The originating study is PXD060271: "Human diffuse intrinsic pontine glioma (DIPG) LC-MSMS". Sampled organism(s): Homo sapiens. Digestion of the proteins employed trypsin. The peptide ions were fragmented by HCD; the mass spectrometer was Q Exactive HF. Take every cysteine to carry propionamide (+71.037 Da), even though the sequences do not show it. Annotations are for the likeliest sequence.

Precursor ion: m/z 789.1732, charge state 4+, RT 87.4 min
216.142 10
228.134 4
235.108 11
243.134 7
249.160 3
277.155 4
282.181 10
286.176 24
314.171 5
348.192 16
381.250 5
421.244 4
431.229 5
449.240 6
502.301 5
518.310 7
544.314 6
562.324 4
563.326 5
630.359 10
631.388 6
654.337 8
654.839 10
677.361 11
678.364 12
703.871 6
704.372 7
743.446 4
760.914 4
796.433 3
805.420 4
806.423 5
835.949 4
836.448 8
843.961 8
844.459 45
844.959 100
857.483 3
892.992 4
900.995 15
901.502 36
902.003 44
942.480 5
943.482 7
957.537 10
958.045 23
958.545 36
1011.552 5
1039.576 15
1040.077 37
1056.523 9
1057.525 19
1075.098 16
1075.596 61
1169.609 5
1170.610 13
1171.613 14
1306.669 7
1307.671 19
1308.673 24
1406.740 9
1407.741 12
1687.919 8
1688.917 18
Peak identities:
m/z 502.301: y4
m/z 630.359: y5 +Q
m/z 743.446: y6 +L
m/z 857.483: y7 +N
m/z 958.045: y16(2+)
m/z 677.361: y17(3+) +D
m/z 243.134: b2 +LE
m/z 314.171: b3 +A
m/z 1075.596: b19(2+)
m/z 796.433: b14-NH3(2+)
m/z 286.176: a3
m/z 958.545: y16(2+) M+1
Sequences that fit:
#1 LEALQQAQEIDKLKGELIEM[Oxidation]NLQIVDR [90%]
PTMs: oxidation on M20
Elemental formula: C136H233N37O46S
Calculated mass: 3152.6751 Da
Mass error: -3.6 ppm
Protein: Ribosome quality control complex subunit NEMF (NEMF, O60524)
Organism: Homo sapiens
Residues the ladder does not order: L1-E2, L4-I10, K12-E19, I24-R27